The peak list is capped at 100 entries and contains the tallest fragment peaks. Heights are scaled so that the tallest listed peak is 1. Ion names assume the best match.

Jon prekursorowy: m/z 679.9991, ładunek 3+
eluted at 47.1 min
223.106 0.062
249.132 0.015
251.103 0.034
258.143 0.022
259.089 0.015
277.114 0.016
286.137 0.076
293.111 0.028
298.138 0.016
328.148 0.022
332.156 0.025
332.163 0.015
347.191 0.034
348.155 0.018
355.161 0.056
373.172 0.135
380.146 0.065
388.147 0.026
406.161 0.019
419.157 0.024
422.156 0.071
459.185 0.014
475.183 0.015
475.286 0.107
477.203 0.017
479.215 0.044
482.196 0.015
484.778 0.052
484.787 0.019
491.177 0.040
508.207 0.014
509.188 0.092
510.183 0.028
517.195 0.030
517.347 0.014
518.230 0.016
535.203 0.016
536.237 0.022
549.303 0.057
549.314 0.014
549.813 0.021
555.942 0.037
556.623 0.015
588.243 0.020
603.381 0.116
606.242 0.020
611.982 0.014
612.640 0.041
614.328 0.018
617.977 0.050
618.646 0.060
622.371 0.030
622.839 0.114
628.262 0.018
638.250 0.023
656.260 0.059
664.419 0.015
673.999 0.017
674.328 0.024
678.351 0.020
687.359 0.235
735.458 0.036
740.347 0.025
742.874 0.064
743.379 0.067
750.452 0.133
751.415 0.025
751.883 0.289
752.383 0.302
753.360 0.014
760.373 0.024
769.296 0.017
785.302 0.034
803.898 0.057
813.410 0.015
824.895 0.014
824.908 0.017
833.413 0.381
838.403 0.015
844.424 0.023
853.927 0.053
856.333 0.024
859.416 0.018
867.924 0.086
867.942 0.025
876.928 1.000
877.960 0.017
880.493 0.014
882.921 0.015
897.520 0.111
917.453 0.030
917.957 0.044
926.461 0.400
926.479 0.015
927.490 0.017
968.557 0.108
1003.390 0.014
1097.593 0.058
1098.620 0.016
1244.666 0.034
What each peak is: y3 +LSQ (347.191), y4 +K (475.286), y5 +K (603.381), y6 +F (750.452), y7 +F (897.520), y8 +A (968.557), y8^2+ (484.778), y9 +E (1097.593), y9^2+ (549.303), y10 +F (1244.666), y10^2+ (622.839), y11^2+ +E (687.359), y12^2+ +E (751.883), y13^2+ +Y (833.413), y14^2+ +S (876.928), y15^2+ +V (926.461), y15^3+ (617.977), b3 +GEV (286.137), b4 +S (373.172), b5 +Y (536.237), y7-NH3 (880.493), y10-NH3^2+ (614.328), y11-H2O^2+ (678.351), y12-H2O^2+ (742.874), y13-NH3^2+ (824.895), y14-H2O^2+ (867.924), y15-H2O^2+ (917.453), y15-NH3^2+ (917.957), b4-H2O (355.161), b5-H2O (518.230), a3 (258.143), p-H2O^3+ (673.999), p-NH3^3+ (674.328), SY-CO internal (223.106), SY internal (251.103), YE internal (293.111), FEA internal (348.155), SYE internal (380.146), EEF internal (406.161), YEE internal (422.156), EVSY internal (479.215), SYEE internal (509.188), FKKL internal (517.347), EEFE internal (535.203), y12-H2O^2+ M+1 (743.379), y12^2+ M+1 (752.383)
Match: GEVSYEEFEAFFKKLSQ, 99%
Modified residues: none; Formula: C95H136N20O30; Theoretical neutral mass: 2036.9731 Da; Mass error: +1.2 ppm; Matched intensity: 79%; Backbone bonds with an ion: 13 of 16; Protein match: Protein S100-G (S100g, P97816)

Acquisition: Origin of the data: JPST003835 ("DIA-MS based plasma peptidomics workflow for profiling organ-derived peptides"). The biological material was derived from Mus musculus. Sample details: material: kidney; extract: endogenous peptide extract. Prep note: protease digestion skipped. Spectra from timsTOF HT.